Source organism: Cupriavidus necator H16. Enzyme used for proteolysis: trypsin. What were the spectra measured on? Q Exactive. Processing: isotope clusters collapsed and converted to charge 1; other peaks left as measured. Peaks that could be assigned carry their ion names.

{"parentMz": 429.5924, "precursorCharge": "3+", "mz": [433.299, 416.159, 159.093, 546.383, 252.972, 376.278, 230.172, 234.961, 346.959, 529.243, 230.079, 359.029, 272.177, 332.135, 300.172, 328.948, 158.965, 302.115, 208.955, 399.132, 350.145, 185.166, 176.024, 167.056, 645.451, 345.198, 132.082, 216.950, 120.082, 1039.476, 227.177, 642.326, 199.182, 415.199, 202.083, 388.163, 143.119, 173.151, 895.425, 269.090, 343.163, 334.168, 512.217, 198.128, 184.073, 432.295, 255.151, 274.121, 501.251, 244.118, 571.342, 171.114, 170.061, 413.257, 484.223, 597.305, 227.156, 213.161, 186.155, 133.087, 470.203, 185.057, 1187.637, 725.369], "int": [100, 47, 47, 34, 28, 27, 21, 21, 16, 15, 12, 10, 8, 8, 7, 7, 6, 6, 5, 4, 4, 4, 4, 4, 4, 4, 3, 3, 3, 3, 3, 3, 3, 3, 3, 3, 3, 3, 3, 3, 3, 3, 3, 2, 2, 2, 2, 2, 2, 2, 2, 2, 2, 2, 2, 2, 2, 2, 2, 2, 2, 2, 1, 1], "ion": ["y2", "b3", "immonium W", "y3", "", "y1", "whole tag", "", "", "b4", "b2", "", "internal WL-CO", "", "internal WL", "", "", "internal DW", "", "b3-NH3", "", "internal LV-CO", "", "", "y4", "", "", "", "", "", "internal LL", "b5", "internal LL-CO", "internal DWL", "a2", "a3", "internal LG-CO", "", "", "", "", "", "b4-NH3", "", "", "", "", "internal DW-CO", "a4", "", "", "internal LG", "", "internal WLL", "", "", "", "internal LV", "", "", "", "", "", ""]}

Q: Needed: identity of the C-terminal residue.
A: Residue: lysine (K).

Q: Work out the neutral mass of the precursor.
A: From (m/z − 1.00728) × 3 we get 1285.755 Da.

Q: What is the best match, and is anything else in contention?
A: NDWLLVLGK(tmt)
Match probability: 0.99